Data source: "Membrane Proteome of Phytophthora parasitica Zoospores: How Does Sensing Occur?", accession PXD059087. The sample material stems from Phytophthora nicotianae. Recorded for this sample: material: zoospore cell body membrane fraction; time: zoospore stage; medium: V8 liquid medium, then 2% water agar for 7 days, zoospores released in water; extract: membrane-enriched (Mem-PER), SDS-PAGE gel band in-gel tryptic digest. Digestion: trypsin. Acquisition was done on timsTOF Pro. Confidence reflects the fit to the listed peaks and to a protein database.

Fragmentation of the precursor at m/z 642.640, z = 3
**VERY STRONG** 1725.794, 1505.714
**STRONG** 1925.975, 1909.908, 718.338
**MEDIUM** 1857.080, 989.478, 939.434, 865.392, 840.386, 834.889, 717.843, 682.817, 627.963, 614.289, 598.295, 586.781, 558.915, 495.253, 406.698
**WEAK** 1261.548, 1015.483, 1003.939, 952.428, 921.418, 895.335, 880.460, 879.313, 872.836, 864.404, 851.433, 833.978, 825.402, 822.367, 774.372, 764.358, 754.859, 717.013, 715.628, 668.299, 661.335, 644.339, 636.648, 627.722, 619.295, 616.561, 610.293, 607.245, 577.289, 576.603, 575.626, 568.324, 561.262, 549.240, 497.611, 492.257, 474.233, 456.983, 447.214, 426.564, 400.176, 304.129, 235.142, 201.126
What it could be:
* SLGYAYVNFHNVADAER, 0.99
Modifications: none | Calculated monoisotopic mass: 1924.9068 Da | Bond coverage: 8 of 16 | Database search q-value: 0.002 | Taxon: Phytophthora nicotianae | Residues the ladder does not order: S1-L2, Y6-V7, N8-F9, N11-V12, A13-R17
Fragment annotation: 201.13 [b2], 447.21 [y8-H2O++], 474.23 [b5-H2O], 561.26 [y5], 586.78 [y10++], 636.65 [precursor-H2O+++], 717.84 [y12++], 774.37 [y7], 834.89 [y14++], 1015.48 [b9], 1505.71 [y13], 1725.79 [y15]